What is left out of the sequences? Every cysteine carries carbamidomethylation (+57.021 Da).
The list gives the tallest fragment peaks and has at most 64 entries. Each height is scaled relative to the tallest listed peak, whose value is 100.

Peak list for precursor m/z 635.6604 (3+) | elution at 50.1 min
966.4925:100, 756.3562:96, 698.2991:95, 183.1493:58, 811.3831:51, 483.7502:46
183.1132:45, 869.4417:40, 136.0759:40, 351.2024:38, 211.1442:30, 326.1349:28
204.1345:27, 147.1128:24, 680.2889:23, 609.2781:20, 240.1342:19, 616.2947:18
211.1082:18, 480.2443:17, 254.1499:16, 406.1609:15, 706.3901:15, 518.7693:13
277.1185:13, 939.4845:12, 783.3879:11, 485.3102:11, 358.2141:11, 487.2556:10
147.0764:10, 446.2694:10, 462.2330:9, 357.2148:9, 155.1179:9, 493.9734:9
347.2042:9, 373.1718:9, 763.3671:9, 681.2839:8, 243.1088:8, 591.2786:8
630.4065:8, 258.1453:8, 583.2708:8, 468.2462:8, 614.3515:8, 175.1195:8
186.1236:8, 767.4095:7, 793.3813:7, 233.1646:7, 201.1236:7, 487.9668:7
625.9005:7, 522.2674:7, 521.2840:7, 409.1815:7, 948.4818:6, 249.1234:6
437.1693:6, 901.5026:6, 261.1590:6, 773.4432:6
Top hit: N[-17.0265]LDEKDLKPLFEEFGK
Est. probability: 75%
Precursor neutral mass: 1903.959 Da
Labelled peaks: 147.1128 [y1], 183.1132 [a2], 183.1493 [int. PL-CO], 186.1236 [y2-H2O], 204.1345 [y2], 211.1082 [b2], 211.1442 [int. PL], 233.1646 [int. LF-CO], 240.1342 [int. EK-H2O], 249.1234 [int. FE-CO], 258.1453 [int. EK], 261.1590 [int. LF], 277.1185 [int. FE], 326.1349 [b3], 351.2024 [y3], 357.2148 [int. KDL], 358.2141 [int. PLF], 373.1718 [int. DEK], 406.1609 [int. FEE], 437.1693 [b4-H2O], 462.2330 [y4-H2O], 480.2443 [y4], 483.7502 [y8++], 485.3102 [int. KDLK], 487.2556 [int. PLFE], 518.7693 [b9++], 583.2708 [b5], 591.2786 [y5-H2O], 616.2947 [int. PLFEE], 680.2889 [b6-H2O], 698.2991 [b6], 756.3562 [y6], 763.3671 [int. PLFEEF], 783.3879 [a7], 811.3831 [b7], 869.4417 [y7], 939.4845 [b8], 948.4818 [y8-H2O], 966.4925 [y8]

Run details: Derived from Homo sapiens. Sample conditions: method: Orbitrap Fusion Lumos, label-free. Digestion: trypsin. Frag. method: HCD.